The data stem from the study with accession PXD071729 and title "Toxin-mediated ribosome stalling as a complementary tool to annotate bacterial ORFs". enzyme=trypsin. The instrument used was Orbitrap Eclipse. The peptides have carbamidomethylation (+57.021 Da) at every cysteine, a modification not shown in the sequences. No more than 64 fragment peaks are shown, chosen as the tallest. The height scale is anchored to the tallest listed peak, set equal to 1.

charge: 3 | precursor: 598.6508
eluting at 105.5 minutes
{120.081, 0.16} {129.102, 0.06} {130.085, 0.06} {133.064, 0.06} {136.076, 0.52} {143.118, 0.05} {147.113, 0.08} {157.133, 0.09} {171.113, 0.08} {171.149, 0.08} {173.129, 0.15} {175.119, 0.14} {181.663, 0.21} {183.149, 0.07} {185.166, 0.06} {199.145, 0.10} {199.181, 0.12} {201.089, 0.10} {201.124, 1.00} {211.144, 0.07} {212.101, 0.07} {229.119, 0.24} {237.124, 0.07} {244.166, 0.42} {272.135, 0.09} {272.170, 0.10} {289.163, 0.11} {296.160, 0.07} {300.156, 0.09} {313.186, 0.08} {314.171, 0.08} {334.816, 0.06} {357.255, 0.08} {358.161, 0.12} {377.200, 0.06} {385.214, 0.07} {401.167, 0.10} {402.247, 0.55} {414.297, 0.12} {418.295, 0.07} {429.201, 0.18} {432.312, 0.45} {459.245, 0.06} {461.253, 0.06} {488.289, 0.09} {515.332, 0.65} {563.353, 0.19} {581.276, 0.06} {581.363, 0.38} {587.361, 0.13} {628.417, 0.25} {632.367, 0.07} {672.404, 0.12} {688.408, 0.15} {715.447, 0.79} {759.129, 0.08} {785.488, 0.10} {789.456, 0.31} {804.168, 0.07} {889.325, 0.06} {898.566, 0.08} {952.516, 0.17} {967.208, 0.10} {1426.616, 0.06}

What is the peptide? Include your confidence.
DLEALAGTAYTTVMLPK
Confidence: very strong
Alternatives: none in contention

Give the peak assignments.
147.113 → y1
244.166 → y2
357.255 → y3
488.289 → y4
587.361 → y5
688.408 → y6
789.456 → y7
952.516 → y8
229.119 → b2
358.161 → b3
429.201 → b4
129.102 → y1-H2O
130.085 → y1-NH3
201.124 → a2
296.160 → int. LEA-H2O
313.186 → int. ALAG
314.171 → int. LEA
136.076 → immonium Y

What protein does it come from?
Citrate lyase subunit beta-like protein (citE, P9WPE1), residues 76 to 92.